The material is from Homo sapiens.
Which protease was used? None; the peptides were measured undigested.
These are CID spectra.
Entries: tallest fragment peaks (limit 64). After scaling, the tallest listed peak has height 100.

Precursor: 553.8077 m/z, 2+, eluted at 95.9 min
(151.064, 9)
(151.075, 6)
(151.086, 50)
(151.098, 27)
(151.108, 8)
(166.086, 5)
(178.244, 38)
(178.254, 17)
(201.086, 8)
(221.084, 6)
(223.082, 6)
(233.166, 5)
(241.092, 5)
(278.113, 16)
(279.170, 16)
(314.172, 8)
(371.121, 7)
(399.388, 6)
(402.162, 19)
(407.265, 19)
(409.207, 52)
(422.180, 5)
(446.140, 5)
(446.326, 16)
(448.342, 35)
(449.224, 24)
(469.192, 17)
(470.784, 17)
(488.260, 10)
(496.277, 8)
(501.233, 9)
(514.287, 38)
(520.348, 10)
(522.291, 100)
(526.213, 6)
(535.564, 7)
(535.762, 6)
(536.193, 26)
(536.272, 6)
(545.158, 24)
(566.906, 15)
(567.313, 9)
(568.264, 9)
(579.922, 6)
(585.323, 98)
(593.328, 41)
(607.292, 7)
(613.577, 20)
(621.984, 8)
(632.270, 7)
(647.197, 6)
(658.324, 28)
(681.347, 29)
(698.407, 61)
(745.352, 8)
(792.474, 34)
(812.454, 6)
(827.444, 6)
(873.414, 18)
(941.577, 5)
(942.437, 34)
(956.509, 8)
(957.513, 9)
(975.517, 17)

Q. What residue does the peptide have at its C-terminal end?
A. Residue: leucine or isoleucine (L/I).

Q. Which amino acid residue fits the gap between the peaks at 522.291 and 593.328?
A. The distance between the peaks is 71.037, which fits the residue mass of alanine (A), 71.037.

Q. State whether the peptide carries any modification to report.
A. No modification to report.

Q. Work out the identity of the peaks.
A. 409.21 -> y3, 522.29 -> y4, 593.33 -> y5, 201.09 -> b2, 314.17 -> b3, 514.29 -> b5, 585.32 -> b6, 698.41 -> b7, 812.45 -> b8, 975.52 -> b9, 496.28 -> b5-H2O, 567.31 -> b6-H2O

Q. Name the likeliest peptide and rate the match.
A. AEISLALNYL (firm)

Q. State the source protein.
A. Protein kinase C iota type (PRKCI, P41743), residues 360 to 369.

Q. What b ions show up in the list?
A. b2, b3, b5, b6, b7, b8 and b9.

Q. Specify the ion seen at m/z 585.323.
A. The identity of the m/z 585.323 peak is b6: the first 6 residues (AEISLA), charge 1+.

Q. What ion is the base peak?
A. Identity of m/z 522.291: y4 - the last 4 residues (LNYL), charge 1+.